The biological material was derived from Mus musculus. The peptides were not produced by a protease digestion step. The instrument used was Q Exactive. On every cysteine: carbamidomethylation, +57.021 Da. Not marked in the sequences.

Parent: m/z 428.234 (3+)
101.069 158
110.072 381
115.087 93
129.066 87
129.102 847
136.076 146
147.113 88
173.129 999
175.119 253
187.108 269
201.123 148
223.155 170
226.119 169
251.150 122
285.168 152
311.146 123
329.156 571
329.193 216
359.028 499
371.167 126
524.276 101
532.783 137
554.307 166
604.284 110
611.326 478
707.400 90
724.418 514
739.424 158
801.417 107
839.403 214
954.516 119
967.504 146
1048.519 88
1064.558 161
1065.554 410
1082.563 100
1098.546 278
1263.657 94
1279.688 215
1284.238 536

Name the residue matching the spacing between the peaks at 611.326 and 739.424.
The difference is 128.098, which corresponds to lysine (K), residue mass 128.095.

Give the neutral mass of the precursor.
The neutral mass is 1281.680 Da, from (m/z − 1.00728) × 3.

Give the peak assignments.
  173.129 a2+
  175.119 y1+
  201.123 b2+
  329.193 y3+
  532.783 y10-H2O++
  554.307 y5+
  611.326 y6+
  739.424 y7+
  954.516 b9+
  1064.558 y10-H2O+
  1065.554 y10-NH3+
  1082.563 y10+

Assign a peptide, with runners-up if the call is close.
1. SLQTNKGPQPGR (near certain)